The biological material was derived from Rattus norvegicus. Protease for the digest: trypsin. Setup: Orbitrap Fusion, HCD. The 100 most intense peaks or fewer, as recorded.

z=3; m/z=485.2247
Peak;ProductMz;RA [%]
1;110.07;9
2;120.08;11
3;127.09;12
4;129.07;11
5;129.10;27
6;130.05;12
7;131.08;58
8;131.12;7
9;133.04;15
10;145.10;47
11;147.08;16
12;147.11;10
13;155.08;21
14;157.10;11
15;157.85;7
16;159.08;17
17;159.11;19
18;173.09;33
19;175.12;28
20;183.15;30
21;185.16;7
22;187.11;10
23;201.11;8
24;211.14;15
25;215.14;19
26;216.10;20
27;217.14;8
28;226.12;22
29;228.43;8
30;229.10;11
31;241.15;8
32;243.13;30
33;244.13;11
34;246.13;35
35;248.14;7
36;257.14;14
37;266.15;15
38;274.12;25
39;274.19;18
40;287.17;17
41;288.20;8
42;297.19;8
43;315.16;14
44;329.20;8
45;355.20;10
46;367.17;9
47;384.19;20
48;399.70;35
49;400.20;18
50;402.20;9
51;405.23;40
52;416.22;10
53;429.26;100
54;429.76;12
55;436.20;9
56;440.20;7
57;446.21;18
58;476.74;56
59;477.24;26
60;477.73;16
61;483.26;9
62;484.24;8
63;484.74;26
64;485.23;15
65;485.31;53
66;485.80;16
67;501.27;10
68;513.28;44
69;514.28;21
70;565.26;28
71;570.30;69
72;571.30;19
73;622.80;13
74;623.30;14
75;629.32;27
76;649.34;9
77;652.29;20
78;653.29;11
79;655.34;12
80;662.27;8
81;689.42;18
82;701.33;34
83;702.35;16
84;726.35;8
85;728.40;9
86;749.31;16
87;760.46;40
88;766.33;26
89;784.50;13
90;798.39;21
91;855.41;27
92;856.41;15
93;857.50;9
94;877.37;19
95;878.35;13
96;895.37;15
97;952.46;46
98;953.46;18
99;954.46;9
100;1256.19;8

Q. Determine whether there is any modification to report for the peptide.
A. Yes. Modification entry: carbamidomethylation on C4 and carbamidomethylation on C9.

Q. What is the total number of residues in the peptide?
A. A total of 12 residues.

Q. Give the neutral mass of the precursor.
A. (m/z − 1.00728) × 3 = 1452.652 Da.

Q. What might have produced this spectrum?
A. TAIC(+57.02)IENSC(+57.02)MVR
Probability: 99%

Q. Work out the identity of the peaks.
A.
| m/z | ion |
|---|---|
| 145.10 | a2 |
| 405.23 | y3 |
| 173.09 | b2 |
| 175.12 | y1 |
| 565.26 | y4 |
| 766.33 | y6 |
| 155.08 | b2-H2O |
| 652.29 | y5 |
| 877.37 | y7-H2O |
| 446.21 | b4 |
| 274.19 | y2 |
| 749.31 | y6-NH3 |
| 133.04 | C(cam) immonium |
| 485.23 | parent 3+ |
| 878.35 | y7-NH3 |
| 653.29 | y5 M+1 |

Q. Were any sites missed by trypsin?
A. The peptide contains none.

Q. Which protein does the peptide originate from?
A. Periostin (Postn, A0A8I6AHK0), residues 466 to 477; the same sequence is also encoded elsewhere (other genes: 1).